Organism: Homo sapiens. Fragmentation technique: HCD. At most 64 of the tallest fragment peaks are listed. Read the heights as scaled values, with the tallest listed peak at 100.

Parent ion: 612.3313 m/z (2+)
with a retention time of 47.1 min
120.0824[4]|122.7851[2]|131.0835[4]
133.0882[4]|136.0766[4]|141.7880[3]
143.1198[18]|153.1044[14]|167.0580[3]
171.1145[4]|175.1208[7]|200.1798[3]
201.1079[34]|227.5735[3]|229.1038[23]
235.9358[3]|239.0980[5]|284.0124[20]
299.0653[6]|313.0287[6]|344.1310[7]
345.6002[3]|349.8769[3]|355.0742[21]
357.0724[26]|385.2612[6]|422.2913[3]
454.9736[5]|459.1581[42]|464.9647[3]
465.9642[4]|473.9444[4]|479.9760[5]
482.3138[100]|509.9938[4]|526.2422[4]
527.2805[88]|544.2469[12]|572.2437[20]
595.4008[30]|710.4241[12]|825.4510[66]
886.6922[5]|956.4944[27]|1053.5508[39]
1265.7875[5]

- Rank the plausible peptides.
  {"GIPMDDIPPLR": 0.99}

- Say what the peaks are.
  143.1198  a2
153.1044  b2-H2O
171.1145  b2
175.1208  y1
201.1079  int(PM-CO)
229.1038  int(PM)
344.1310  int(PMD)
385.2612  y3
459.1581  int(PMDD)
482.3138  y4
527.2805  y9^2
572.2437  int(PMDDI)
595.4008  y5
710.4241  y6
825.4510  y7
956.4944  y8
1053.5508  y9

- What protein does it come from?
  Mucin-15 (MUC15, Q8N387), residues 321 to 331.